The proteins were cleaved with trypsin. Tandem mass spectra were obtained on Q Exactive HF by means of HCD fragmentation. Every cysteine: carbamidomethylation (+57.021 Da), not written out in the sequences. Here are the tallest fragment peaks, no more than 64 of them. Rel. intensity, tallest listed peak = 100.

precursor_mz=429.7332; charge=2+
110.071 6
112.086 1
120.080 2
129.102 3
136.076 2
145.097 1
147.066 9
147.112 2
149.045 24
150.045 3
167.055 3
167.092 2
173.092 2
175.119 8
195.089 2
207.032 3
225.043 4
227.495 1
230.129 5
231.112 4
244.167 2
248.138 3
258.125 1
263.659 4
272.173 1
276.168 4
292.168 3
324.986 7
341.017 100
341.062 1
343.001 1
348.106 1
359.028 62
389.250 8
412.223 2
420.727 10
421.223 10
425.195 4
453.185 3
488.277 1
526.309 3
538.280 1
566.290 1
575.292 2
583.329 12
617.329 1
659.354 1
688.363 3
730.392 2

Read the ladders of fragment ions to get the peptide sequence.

Given a precursor m/z of 429.7332 and a charge of 2+, the neutral mass equals 857.452 Da.

Beginning at water plus a proton (19.018), read the y ions from the C-terminus:
y1 175.119: +156.101 = R
y2 276.168: +101.049 = T
y3 389.250: +113.082 = L/I
y4 526.309: +137.059 = H
y5 583.329: +57.020 = G
y6 730.392: +147.063 = F
Final y -> MH+: 128.07 = Q

The peptide comes out as QFGHLTR, calculated mass 857.451 Da. The ladders do not distinguish L from I.

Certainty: 99%
Interpreted peaks: y5 (583.329), p-H2O 2+ (420.727), p-NH3 2+ (421.223), y1 (175.119), y3 (389.250), imm. H (110.071), y4 2+ (263.659), y2 (276.168), y5 2+ (292.168), y4 (526.309), b4-NH3 (453.185), a2 (248.138), y6 (730.392), imm. F (120.080), b2-H2O (258.125), imm. R-NH3 (112.086)